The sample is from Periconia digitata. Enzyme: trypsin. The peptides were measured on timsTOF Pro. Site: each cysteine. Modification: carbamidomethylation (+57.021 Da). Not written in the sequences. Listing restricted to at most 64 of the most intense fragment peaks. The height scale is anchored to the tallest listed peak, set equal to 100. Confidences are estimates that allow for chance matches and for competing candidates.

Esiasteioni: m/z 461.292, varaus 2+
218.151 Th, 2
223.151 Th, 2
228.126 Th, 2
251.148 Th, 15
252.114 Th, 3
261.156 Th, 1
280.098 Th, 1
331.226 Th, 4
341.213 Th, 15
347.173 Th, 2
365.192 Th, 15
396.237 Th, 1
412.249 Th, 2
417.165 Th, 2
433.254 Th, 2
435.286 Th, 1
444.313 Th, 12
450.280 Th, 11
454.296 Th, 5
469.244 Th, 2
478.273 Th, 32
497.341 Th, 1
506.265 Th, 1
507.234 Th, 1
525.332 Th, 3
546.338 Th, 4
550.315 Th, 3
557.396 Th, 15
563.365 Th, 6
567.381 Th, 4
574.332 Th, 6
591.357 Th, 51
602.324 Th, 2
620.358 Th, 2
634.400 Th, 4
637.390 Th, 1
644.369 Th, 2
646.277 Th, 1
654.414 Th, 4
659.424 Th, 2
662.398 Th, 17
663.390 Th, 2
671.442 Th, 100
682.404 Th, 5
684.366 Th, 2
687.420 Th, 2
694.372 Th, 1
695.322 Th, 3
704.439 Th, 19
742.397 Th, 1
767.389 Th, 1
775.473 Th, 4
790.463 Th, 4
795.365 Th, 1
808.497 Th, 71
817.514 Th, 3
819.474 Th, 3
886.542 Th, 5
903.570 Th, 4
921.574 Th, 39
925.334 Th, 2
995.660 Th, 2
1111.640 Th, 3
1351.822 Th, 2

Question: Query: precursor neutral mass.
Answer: The value is 920.569 Da, the product of (m/z − 1.00728) and 2.

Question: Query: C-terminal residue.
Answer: Lysine, K.

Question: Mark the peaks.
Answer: 218.151 y2 +AK, 331.226 y3 +L, 444.313 y4 +L, 557.396 y5 +I, 671.442 y6 +N, 808.497 y7 +H, 251.148 b2 +LH, 365.192 b3 +N, 478.273 b4 +I, 591.357 b5 +L, 704.439 b6 +L, 775.473 b7 +A, 654.414 y6-NH3, 396.237 y7-NH3²⁺, 574.332 b5-NH3, 687.420 b6-NH3, 223.151 a2, 450.280 a4, 563.365 a5, 921.574 parent, 341.213 int(NIL), 454.296 int(NILL)

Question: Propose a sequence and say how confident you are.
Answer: LHNILLAK
Confidence in the match: 99%

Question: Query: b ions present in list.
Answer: b2, b3, b4, b5, b6 and b7.

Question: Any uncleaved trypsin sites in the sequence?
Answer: No.